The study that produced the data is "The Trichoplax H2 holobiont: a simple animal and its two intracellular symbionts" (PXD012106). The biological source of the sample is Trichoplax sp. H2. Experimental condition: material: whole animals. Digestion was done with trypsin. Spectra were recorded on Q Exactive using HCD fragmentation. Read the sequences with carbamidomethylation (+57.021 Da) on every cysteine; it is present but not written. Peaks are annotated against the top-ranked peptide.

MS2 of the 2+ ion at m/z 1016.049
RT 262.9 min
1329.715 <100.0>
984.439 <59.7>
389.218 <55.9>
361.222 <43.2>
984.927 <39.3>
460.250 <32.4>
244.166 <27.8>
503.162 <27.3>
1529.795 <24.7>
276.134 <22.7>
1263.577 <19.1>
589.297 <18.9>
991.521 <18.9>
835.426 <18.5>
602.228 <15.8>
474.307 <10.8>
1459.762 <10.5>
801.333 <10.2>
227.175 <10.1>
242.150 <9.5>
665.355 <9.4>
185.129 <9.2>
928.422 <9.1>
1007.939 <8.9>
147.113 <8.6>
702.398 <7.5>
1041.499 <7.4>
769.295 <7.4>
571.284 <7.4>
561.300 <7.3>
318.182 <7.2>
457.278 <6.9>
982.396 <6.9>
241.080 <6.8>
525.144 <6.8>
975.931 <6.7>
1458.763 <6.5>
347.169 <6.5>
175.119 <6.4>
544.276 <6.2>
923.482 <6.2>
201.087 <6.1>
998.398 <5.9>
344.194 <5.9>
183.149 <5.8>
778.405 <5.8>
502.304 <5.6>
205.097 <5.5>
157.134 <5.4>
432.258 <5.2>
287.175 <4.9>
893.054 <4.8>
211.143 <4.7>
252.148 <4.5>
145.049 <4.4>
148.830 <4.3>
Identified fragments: 147.11 y1 +K, 244.17 y2 +P, 778.41 y7, 835.43 y8 +G, 991.52 y10 +GV, 1329.72 y13 +PIQ, 665.36 y13^2, 1458.76 y14 +E, 1529.80 y15 +A, 185.13 b2 +IA, 242.15 b3 +G, 389.22 b4 +F, 502.30 b5 +I, 157.13 a2, 361.22 a4, 474.31 a5, 276.13 int AGF, 318.18 int GFI, 1459.76 y14+i
Plausible peptides:
- IAGFIAEPIQGVGGSVQYPK 99%
Molecular formula: C94H147N23O27
Share of listed intensity explained: 49%
Bond coverage: 11 of 19
Observed mass: 2030.083 Da